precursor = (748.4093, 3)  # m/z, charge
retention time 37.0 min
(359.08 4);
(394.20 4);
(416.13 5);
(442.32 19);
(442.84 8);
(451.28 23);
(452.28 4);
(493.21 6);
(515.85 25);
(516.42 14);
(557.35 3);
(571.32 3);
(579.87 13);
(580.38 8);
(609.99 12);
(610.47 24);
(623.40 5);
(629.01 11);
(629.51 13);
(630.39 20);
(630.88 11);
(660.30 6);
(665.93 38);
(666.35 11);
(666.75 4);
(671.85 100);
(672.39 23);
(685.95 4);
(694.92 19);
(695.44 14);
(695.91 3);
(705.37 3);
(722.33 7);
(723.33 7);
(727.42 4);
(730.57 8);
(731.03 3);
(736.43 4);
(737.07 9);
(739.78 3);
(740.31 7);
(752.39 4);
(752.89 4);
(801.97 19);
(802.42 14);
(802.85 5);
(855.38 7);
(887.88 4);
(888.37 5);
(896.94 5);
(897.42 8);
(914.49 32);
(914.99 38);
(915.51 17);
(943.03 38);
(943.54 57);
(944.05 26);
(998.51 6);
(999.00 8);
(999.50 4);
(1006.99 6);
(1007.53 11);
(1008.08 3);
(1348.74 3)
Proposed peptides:
1. TEQGPQVDETQFK(tmtpro)K(tmtpro) (prob. 0.99)
Chemical formula: C86[13C]14H161N21[15N]4O32 | Calculated monoisotopic mass: 2242.2091 Da | Error: -1.3 ppm | Cleavages seen: 11 of 13 | Taxon: Homo sapiens | Observed mass: 2242.206 Da
Explained peaks:
359.08  b3
416.13  b4
442.32  y2^2
451.28  y1
452.28  y1 isotope
515.85  y3^2
579.87  y4^2
610.47  y10^3
630.39  y5^2
665.93  y12-H2O^3
671.85  y12^3 or b12-H2O^2
694.92  y6^2
722.33  b7-H2O
740.31  b7
752.39  y7^2
801.97  y8^2
855.38  b8
896.94  b13^2
914.99  y10^2
943.54  y11^2
1007.53  y12^2

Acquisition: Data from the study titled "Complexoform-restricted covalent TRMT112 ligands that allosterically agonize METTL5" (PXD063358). Derived from Homo sapiens. Enzymatic digestion was performed using trypsin. How were the ions fragmented? By CID. The fragment scans are low resolution (about ±0.5 m/z).